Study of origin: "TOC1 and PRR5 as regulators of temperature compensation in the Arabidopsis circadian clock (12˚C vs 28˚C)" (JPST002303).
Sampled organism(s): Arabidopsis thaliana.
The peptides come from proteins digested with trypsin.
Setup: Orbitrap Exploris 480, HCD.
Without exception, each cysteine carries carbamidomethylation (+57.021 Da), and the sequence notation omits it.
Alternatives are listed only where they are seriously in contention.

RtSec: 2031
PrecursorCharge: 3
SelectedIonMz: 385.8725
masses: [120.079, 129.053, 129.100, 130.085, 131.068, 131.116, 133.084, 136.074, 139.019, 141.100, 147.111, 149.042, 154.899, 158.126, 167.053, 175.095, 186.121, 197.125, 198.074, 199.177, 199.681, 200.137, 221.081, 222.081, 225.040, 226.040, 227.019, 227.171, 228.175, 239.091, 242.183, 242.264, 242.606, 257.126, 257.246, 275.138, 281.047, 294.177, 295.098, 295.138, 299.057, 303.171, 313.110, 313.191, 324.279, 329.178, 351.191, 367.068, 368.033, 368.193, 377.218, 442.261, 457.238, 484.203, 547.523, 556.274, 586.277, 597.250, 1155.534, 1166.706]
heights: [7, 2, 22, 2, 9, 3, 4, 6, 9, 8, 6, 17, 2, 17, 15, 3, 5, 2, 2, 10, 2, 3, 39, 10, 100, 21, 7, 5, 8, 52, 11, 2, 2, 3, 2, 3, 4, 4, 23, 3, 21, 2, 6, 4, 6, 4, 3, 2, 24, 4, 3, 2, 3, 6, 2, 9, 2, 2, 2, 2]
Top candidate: AKELQEYFK (90%)
Modified residues: none
Theoretical neutral mass: 1154.5972 Da
Error: -1.3 ppm
Order taken from the database: A1-K2
Fragment annotation: imm F = 120.079; y1-18 = 129.100; y1-17 = 130.085; imm Y = 136.074; y1 = 147.111; b2 = 200.137; y2 = 294.177; b3 = 329.178; b4 = 442.261; y3 = 457.238; y4 = 586.277